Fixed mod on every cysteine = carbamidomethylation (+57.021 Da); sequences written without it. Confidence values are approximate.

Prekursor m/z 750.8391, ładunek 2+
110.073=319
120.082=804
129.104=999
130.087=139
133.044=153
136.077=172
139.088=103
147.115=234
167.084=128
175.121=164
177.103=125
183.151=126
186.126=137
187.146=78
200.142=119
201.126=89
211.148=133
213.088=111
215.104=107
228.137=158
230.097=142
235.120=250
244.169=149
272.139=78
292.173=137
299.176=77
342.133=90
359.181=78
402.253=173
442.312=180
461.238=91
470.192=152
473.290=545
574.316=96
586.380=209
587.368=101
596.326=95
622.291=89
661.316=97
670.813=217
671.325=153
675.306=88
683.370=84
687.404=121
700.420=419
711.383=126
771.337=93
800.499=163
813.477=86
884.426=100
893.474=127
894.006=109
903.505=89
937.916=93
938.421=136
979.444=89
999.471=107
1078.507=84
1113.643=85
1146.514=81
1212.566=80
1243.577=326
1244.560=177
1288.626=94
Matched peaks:
* 147.115 = y1 +K
* 771.337 = y6
* 884.426 = y7 +L
* 1146.514 = y9 +FD
* 1243.577 = y10 +P
* 622.291 = y10++
* 670.813 = y11++ +P
* 129.104 = y1-H2O
* 130.087 = y1-NH3
* 133.044 = a1
* 230.097 = a2
* 120.082 = F immonium
Possible peptides:
#1 CPPFDLTECSFK, probability 0.99
Formula: C66H97N15O21S2
Error: +14.1 ppm
Share of listed intensity explained: 32%
Bond coverage: 6 of 11
Protein: Cation-independent mannose-6-phosphate receptor (IGF2R, P11717)
Position in protein: 1361-1372
Termini: one end was not made by the enzyme
Order not shown by the fragments: F4-D5, T7-F11

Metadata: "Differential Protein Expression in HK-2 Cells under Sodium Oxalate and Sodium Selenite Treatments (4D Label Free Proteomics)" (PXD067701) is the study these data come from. Organism(s): Homo sapiens. The sample: strain: HK-2; material: cells. The sample was digested using trypsin. Peptides were fragmented with HCD and the spectra were recorded on Q Exactive.